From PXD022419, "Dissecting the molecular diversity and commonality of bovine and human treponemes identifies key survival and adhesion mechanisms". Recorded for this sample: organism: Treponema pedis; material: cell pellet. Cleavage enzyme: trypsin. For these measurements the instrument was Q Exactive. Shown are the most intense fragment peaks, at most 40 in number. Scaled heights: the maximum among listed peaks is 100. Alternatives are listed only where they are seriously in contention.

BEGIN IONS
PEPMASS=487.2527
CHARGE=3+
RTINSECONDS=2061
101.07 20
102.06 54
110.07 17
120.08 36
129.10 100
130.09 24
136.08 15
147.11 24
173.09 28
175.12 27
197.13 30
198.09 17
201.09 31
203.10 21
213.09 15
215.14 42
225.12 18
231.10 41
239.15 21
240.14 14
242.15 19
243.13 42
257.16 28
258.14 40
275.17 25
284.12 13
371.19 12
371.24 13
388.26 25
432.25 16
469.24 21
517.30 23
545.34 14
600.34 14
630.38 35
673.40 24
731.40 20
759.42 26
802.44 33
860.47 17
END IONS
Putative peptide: GSAEEALEQIKER
ID confidence: good, 90%
PTMs: none | Formula: C60H102N18O24 | Mass error: +3.3 ppm | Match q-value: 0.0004 | Protein: AAA-ATPase-like domain-containing protein (TPE_2713, S5ZXF9) | Location: 483-495 | Observed mass: 1458.736 Da | Order taken from the database: G1-L7, K11-E12
Matched peaks: 101.07 imm Q, 102.06 imm E, 175.12 y1, 198.09 b3-H2O, 432.25 y3, 545.34 y4, 673.40 y5, 802.44 y6
Probably mixed in: GKAETITEIELQK (3+), giving 147.11 y1, 257.16 b3, 275.17 y2, 388.26 y3, 517.30 y4, 600.34 b6, 630.38 y5, 759.42 y6, 860.47 y7